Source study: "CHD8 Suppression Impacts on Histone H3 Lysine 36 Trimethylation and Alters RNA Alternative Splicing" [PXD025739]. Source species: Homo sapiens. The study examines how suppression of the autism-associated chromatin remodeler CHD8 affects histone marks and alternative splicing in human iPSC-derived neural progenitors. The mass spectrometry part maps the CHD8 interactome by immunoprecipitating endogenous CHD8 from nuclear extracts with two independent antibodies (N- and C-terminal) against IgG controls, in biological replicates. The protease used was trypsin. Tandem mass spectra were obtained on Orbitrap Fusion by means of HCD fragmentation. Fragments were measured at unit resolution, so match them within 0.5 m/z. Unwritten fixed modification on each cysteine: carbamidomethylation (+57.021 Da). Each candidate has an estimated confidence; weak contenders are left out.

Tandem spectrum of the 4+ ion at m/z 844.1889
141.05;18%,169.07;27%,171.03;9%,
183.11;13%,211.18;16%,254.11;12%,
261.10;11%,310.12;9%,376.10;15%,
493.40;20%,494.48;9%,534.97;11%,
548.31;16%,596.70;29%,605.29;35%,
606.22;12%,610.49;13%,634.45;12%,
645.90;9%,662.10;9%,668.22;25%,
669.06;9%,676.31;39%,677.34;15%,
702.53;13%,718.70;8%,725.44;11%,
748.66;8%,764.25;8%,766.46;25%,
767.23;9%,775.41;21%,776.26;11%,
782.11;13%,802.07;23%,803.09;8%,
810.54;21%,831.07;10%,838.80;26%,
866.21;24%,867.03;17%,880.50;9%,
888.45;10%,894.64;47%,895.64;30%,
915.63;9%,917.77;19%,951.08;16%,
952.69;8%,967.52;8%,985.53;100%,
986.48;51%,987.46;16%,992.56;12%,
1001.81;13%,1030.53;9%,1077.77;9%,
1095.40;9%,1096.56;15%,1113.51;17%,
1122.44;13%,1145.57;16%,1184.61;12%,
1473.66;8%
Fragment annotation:
141.05: a2
169.07: b2
261.10: y3
376.10: y4
493.40: y11 2+
548.31: y6
605.29: y7
606.22: y7 13C
645.90: b14 2+
676.31: y8
677.34: y8 13C
702.53: b15 2+
766.46: b16 2+ or b9-H2O
775.41: y9
776.26: y9 13C
802.07: b17 2+
866.21: b18 2+
888.45: y10
894.64: b19 2+
951.08: b20 2+
967.52: y11-H2O
985.53: y11
986.48: y11 13C
992.56: b11 or b21-H2O 2+
1001.81: b21 2+
1096.56: y12-NH3
1113.51: y12
1184.61: y13
1473.66: y16
Best hit: APPSSSVTGAHVAQIQAQGITSTAQPLVAGTAN(deam)GGK
Confidence: 0.98
Modified residues: deamidation on N33; Molecular formula: C143H237N43O51; Monoisotopic mass: 3372.7274 Da; Mass error: -0.3 ppm; Intensity explained: 58%; Backbone bonds with an ion: 18 of 35; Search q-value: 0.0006; Neutral mass: 3372.726 Da; Order not fixed by the main ion series: A1-P2, P3-Q14, Q16-A17, S22-T23, T31-A32, G34-K36